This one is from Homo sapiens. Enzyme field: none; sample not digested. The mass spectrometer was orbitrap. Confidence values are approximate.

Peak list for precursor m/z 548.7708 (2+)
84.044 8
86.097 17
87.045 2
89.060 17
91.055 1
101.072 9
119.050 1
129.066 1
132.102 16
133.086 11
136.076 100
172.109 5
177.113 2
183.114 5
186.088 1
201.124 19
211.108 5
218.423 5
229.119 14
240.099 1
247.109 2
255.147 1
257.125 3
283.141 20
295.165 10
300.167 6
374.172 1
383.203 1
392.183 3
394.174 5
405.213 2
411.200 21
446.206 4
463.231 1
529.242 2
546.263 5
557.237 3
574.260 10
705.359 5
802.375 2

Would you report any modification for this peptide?
No.

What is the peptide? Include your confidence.
EVYPGQQYL, 0.99

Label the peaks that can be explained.
y1 = 132.102 | y2 = 295.165 | y6 = 705.359 | b2 = 229.119 | b3 = 392.183 | b5 = 546.263 | b7 = 802.375 | y3-H2O = 405.213 | b2-H2O = 211.108 | b3-H2O = 374.172 | a2 = 201.124 | internal GQ = 186.088 | internal QQ = 257.125 | internal PGQ = 283.141 | internal PGQQ = 411.200 | internal YPGQ = 446.206 | internal PGQQY = 574.260 | immonium E-H2O = 84.044 | immonium L/I = 86.097 | immonium Q = 101.072 | immonium Y = 136.076

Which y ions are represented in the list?
y1, y2 and y6.

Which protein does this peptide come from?
Zinc finger MIZ domain-containing protein 2 (ZMIZ2, Q8NF64), residues 271 to 279.

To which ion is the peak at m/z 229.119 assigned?
At m/z 229.119 the ion is b2, which denotes the first 2 residues (EV), charge 1+.